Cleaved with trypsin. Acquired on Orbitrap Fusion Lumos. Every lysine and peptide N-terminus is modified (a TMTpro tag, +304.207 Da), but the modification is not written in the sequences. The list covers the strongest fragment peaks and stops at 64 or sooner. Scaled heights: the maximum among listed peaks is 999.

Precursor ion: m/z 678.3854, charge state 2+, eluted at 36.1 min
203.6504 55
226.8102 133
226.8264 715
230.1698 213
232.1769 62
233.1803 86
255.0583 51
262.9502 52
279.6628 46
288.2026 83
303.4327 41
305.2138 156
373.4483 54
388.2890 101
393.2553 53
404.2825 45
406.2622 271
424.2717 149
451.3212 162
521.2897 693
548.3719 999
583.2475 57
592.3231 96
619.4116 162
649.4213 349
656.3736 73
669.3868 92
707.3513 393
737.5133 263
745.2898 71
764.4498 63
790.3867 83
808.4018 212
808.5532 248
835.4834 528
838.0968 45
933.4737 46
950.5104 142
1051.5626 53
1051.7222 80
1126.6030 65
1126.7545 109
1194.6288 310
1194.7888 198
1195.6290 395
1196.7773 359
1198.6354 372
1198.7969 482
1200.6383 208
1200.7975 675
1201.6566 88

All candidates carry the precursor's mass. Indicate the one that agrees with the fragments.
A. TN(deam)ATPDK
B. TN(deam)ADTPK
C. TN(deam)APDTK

Answer: B
A count of matched b and y ions gives 7 for A, 11 for B and 7 for C.

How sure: 99%
Peak assignments: {"451.3212": "y1 +K", "548.3719": "y2 +P", "649.4213": "y3 +T", "764.4498": "y4 +D", "835.4834": "y5 +A", "950.5104": "y6 +N(deam)", "406.2622": "b1 +T", "521.2897": "b2 +N(deam)", "592.3231": "b3 +A", "707.3513": "b4 +D", "808.4018": "b5 +T", "790.3867": "b5-H2O", "669.3868": "parent-H2O 2+", "305.2138": "intact tag"}